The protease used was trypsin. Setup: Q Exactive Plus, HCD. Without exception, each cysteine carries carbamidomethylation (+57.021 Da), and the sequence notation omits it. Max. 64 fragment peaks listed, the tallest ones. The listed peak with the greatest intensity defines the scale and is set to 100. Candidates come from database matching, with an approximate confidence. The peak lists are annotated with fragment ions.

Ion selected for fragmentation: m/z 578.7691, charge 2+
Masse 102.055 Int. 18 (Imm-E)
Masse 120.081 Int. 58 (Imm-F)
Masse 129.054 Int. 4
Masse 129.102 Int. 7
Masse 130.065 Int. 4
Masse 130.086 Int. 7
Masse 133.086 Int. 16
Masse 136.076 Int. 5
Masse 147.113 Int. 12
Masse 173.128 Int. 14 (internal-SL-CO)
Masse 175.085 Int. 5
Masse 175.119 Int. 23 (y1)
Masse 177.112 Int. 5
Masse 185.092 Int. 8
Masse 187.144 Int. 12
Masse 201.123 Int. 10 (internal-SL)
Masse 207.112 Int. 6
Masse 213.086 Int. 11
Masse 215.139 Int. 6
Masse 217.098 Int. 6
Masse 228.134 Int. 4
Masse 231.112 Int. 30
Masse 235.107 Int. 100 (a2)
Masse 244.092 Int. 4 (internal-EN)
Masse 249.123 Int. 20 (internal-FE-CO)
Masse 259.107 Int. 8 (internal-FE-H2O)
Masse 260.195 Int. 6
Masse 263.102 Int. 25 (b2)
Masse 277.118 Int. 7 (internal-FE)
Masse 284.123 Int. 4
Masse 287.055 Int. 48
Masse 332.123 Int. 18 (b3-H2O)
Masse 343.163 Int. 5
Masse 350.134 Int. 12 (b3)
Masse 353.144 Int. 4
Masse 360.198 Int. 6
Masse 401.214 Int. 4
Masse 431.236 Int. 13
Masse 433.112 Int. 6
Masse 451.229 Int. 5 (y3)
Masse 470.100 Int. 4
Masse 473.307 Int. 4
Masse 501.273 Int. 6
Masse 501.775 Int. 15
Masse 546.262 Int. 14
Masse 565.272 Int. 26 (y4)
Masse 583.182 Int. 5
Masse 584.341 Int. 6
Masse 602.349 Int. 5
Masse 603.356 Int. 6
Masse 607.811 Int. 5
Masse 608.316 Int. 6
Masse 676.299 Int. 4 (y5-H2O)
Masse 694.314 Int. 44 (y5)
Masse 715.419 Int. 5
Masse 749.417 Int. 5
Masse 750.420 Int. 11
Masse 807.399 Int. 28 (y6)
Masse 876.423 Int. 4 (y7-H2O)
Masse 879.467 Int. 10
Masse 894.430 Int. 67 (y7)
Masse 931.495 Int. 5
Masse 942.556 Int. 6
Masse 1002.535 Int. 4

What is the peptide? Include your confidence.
{"DFSLENFER": "high, 99%"}

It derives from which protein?
Metallo-beta-lactamase domain-containing protein (AXG93_3102s1350, A0A176W875), residues 584 to 592.